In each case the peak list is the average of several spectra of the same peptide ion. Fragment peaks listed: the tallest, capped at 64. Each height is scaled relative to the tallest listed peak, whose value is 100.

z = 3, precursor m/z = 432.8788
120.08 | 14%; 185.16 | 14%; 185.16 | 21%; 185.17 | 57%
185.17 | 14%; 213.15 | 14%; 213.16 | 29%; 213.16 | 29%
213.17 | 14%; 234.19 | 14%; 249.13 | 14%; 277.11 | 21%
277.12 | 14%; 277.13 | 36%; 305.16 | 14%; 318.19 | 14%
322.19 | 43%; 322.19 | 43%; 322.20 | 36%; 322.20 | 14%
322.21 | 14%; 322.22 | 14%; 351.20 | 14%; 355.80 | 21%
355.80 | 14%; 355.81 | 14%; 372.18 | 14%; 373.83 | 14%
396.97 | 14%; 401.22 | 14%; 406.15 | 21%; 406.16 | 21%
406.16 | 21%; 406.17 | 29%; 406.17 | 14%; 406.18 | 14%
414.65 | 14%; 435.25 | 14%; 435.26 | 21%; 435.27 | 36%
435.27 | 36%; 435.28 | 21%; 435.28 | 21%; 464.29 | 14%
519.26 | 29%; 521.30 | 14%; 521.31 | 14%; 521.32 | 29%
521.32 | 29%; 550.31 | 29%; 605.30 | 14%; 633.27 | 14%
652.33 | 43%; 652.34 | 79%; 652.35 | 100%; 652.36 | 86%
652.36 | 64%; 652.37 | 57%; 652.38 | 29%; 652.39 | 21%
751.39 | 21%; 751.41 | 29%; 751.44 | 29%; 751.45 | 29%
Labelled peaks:
* 322.19 = y2
* 435.27 = y3
* 550.31 = y4
* 277.12 = b2
* 406.16 = b3
* 519.26 = b4
* 633.27 = b5
* 305.16 = y2-NH3
* 120.08 = imm(F)
Match: FEELNNDLFR
Certainty: high
Mods: none
Monoisotopic mass: 1295.6146 Da
Explained intensity: 13%
Cleavages seen: 7 of 9
Stretches of unproven order: F1-E2, F9-R10

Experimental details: In terms of species, the sample is from Zea mays. Fragment ions were generated by CID.